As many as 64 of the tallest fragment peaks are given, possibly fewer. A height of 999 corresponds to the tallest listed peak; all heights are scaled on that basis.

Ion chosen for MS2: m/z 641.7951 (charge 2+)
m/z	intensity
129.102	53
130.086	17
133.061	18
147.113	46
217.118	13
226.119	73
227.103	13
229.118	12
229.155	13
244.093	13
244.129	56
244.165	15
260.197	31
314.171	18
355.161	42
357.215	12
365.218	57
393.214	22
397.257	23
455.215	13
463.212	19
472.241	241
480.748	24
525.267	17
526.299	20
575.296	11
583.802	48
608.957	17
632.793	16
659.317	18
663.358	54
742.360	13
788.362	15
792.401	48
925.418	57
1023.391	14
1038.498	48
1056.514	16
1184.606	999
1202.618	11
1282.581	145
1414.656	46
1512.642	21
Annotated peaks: 147.113: y(1); 260.197: y(2); 397.257: y(3); 526.299: y(4); 663.358: y(5); 792.401: y(6); 1023.391: b(8); 129.102: y(1)-H2O; 130.086: y(1)-NH3; 480.748: y(8)-H3PO4++; 393.214: b(4)-H3PO4; 659.317: b(6)-H3PO4; 788.362: b(7)-H3PO4; 925.418: b(8)-H3PO4; 463.212: b(8)-H3PO4++; 1038.498: b(9)-H3PO4; 632.793: prec-H2O++; 1282.581: prec
Leading candidate: [-17.0265]-QLS[+79.9663]VEHEHLK 99%
PTMs: cyclisation to pyroglutamate on the N-terminus and phosphorylation on S3; Formula: C53H84N15O20P; Calculated mass: 1281.5755 Da; Cleavages seen: 6 of 9; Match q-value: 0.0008; Protein's organism: Exaiptasia diaphana; Observed mass: 1281.576 Da; Order not fixed by the main ion series: Q1-V4

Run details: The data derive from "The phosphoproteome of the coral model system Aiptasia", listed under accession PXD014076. Sample: Exaiptasia diaphana. The sample: material: whole anemones; extract: TiO2 phosphopeptide enrichment after high pH fractionation. Digestion was done with trypsin. Peaks come from MaxQuant's processed lists, in which most multiply charged fragments are given as 1+.